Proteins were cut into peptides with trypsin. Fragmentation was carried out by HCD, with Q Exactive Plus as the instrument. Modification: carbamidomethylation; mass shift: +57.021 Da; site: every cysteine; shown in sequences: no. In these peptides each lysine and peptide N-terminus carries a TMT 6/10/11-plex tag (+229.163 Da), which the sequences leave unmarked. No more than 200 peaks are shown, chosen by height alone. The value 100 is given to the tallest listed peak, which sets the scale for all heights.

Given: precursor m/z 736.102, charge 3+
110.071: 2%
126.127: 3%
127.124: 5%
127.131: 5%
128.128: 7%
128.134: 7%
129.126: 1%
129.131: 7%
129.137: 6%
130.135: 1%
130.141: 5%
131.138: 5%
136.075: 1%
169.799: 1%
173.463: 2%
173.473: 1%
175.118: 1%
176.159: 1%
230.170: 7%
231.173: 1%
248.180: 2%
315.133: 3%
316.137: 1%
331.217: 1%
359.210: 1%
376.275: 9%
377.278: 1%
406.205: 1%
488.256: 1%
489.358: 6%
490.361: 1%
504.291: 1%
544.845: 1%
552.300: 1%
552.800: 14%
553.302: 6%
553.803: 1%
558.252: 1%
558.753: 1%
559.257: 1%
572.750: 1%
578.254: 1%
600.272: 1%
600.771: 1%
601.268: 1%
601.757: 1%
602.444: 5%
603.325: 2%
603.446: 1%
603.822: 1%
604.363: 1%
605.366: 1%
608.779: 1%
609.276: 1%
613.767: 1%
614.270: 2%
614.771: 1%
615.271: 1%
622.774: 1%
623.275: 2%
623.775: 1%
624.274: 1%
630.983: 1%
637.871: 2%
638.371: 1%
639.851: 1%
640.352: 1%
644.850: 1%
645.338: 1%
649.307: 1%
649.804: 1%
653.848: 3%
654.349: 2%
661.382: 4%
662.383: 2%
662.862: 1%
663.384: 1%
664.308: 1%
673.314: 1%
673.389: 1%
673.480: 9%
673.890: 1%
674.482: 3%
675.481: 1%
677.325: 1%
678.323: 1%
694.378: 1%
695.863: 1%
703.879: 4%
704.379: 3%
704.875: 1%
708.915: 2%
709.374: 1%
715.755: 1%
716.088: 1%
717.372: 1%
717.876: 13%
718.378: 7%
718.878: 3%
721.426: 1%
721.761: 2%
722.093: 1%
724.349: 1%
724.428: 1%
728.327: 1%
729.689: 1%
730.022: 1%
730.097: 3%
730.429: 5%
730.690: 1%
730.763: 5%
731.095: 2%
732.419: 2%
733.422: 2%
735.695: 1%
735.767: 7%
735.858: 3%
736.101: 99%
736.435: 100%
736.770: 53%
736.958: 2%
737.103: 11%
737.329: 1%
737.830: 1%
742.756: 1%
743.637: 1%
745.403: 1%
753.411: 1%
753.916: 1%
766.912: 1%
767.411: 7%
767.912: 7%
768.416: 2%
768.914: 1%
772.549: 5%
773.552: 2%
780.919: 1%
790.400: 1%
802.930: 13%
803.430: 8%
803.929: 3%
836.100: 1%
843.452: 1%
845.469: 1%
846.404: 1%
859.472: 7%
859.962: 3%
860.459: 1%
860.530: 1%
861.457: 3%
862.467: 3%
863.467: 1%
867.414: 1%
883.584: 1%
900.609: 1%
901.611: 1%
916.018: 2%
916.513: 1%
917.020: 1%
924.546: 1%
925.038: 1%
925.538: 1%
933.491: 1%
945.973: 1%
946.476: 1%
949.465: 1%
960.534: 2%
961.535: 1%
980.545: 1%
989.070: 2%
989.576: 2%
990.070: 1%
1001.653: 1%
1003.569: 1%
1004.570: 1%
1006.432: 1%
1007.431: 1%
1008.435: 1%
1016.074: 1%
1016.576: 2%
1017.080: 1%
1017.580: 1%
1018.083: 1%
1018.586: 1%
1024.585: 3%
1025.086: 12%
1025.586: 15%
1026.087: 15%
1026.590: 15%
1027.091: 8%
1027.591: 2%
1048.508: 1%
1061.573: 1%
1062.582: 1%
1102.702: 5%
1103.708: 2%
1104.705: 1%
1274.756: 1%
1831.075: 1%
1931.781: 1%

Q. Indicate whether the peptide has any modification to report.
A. Yes. Modification(s): deamidation on N6.

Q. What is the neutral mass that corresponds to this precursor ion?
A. Mass (neutral) 2205.284 Da, computed as (m/z − 1.00728) × 3.

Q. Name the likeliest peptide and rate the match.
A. EESKGN[Deamidated]TTQVALIK (confidence 98%)

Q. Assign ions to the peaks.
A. 126.127 [tag reporter]; 127.124 [tag reporter]; 127.131 [tag reporter]; 128.128 [tag reporter]; 128.134 [tag reporter]; 129.126 [tag reporter]; 129.131 [tag reporter]; 129.137 [tag reporter]; 130.135 [tag reporter]; 130.141 [tag reporter]; 131.138 [tag reporter]; 230.170 [whole tag]; 231.173 [whole tag isotope]; 331.217 [a1]; 359.210 [b1]; 376.275 [y1]; 377.278 [y1 isotope]; 488.256 [b2]; 489.358 [y2]; 490.361 [y2 isotope]; 552.800 [b6^2]; 553.302 [b6^2 isotope]; 553.803 [b6^2 2nd isotope]; 602.444 [y3]; 603.325 [b7^2]; 603.446 [y3 isotope]; 603.822 [b7^2 isotope]; 645.338 [b8-NH3^2]; 653.848 [b8^2]; 654.349 [b8^2 isotope]; 673.480 [y4]; 674.482 [y4 isotope]; 675.481 [y4 2nd isotope]; 717.876 [b9^2]; 718.378 [b9^2 isotope]; 718.878 [b9^2 2nd isotope]; 730.097 [p-H2O^3]; 730.429 [p-NH3^3]; 730.763 [p-NH3^3 isotope]; 731.095 [p-NH3^3 2nd isotope]; 736.101 [p^3]; 736.435 [p^3 isotope]; 736.770 [p^3 2nd isotope]; 737.103 [p^3 3rd isotope]; 767.411 [b10^2]; 767.912 [b10^2 isotope]; 768.416 [b10^2 2nd isotope]; 768.914 [b10^2 3rd isotope]; 772.549 [y5]; 773.552 [y5 isotope]; 802.930 [b11^2]; 803.430 [b11^2 isotope]; 803.929 [b11^2 2nd isotope]; 859.472 [b12^2]; 883.584 [y6-NH3]; 900.609 [y6]; 901.611 [y6 isotope]; 916.018 [b13^2]; 916.513 [b13^2 isotope]; 917.020 [b13^2 2nd isotope]; 924.546 [y13^2]; 1001.653 [y7]; 1102.702 [y8]; 1103.708 [y8 isotope]; 1104.705 [y8 2nd isotope]; 1274.756 [y10]

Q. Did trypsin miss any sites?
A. n = 1; after K4.

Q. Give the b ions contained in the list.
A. b1, b2, b6, b7, b8, b9, b10, b11, b12 and b13.